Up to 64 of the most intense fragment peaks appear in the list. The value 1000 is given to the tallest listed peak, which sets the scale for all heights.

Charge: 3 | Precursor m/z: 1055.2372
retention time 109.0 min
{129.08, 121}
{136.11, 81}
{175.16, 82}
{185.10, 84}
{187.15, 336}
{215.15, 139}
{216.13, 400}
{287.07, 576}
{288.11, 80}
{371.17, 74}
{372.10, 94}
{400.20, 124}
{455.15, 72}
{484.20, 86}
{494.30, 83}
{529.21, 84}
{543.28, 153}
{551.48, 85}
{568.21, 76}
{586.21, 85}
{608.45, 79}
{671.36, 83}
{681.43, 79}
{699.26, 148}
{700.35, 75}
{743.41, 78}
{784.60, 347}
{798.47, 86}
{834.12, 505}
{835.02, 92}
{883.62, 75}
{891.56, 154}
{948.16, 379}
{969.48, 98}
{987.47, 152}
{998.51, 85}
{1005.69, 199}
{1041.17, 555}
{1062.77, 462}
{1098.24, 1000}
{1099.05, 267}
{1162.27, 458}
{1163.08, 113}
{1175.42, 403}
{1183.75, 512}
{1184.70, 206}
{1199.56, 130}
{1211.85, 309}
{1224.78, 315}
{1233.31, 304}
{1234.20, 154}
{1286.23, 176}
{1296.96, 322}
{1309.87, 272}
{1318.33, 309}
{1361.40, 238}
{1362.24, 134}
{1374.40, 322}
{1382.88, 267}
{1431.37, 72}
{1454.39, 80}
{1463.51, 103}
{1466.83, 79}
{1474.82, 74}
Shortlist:
#1 SQAIEGLVK(+43.01)ANDIDVPAALIDSEIDVLRR - 0.90
Chemical formula: C136H231N39O47
Precursor error: +0.4 ppm
Cleavages seen: 18 of 28
Residues whose order the peaks leave open: S1-Q2, P16-L19, I20-D21, S22-D25, V26-R28
Fragment annotation:
175.16,y1
216.13,b2
287.07,b3
400.20,b4
494.30,y8^2
529.21,b5
543.28,y4
568.21,b6-18
586.21,b6
608.45,y10^2
681.43,b7-18
699.26,b7
700.35,b7+i
784.60,y14^2
798.47,b8
834.12,y15^2
891.56,y16^2
948.16,y17^2
969.48,b9
987.47,y8
1005.69,y18^2
1062.77,y19^2
1098.24,y20^2
1183.75,y21^2
1233.31,y22^2
1318.33,y24^2
1474.82,y27^2

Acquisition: Digested with trypsin. The peptide ions were fragmented by HCD; the mass spectrometer was Orbitrap Fusion. Expect fragment mass errors of up to 0.5 m/z.